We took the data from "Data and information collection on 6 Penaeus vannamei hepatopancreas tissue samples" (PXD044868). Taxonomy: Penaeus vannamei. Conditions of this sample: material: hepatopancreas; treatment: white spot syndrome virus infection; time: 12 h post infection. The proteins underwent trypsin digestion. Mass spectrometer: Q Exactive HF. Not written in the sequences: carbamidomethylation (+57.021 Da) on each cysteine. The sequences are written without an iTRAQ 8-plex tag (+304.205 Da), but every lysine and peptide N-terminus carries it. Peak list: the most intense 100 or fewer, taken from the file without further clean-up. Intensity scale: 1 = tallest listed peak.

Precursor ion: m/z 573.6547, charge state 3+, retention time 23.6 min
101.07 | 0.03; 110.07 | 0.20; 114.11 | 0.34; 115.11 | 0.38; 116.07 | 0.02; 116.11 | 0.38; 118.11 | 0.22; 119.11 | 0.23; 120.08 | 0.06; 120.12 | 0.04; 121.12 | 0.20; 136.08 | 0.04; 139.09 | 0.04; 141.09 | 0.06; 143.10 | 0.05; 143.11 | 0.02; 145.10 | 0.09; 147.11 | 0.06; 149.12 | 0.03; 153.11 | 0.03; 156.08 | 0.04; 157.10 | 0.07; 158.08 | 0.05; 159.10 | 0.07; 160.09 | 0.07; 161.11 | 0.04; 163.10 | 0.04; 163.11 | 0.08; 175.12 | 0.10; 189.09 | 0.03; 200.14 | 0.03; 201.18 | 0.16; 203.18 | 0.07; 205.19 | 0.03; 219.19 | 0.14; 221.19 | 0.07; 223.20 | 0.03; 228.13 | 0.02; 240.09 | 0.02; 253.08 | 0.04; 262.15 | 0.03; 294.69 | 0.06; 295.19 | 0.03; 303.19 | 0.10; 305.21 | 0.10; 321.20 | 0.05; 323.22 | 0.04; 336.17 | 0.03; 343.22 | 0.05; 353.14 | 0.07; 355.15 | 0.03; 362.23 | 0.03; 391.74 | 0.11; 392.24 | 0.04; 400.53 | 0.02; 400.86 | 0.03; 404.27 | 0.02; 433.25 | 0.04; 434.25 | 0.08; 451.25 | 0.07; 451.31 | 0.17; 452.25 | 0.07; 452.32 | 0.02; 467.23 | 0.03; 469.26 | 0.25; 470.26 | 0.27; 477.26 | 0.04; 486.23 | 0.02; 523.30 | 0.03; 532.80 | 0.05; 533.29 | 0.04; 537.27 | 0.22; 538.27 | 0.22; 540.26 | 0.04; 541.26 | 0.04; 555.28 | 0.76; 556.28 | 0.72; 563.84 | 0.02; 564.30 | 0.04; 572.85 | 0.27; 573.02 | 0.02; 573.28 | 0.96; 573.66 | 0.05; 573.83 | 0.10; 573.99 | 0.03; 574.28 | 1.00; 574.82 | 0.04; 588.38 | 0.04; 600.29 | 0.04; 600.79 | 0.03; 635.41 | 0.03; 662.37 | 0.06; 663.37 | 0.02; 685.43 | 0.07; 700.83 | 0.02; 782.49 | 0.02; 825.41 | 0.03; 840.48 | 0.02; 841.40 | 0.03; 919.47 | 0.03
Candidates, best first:
1. ELDTSSPPHK | secure, 99%
Modifications: only the fixed ones
Error: -2.2 ppm
Backbone bonds with an ion: 6 of 9
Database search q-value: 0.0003
From protein: Protein ELYS (C7M84_005645, A0A423TH90)
Location: 35-44
Taxon: Penaeus vannamei
Precursor neutral mass: 1717.942 Da
Order taken from the database: L2-D3, T4-S6
Ions assigned:
- imm(H), 110.07
- tag reporter, 114.11
- tag reporter, 115.11
- tag reporter, 116.11
- tag reporter, 118.11
- tag reporter, 119.11
- tag reporter, 120.12
- tag reporter, 121.12
- y2(2+), 294.69
- y2(2+)+i, 295.19
- y3(2+), 343.22
- y4(2+), 391.74
- y4(2+)+i, 392.24
- b1, 434.25
- y1, 451.31
- y1+i, 452.32
- y6-17(2+), 470.26
- y2, 588.38
- b3, 662.37
- b3+i, 663.37
- y3, 685.43
- y4, 782.49
- b6-18, 919.47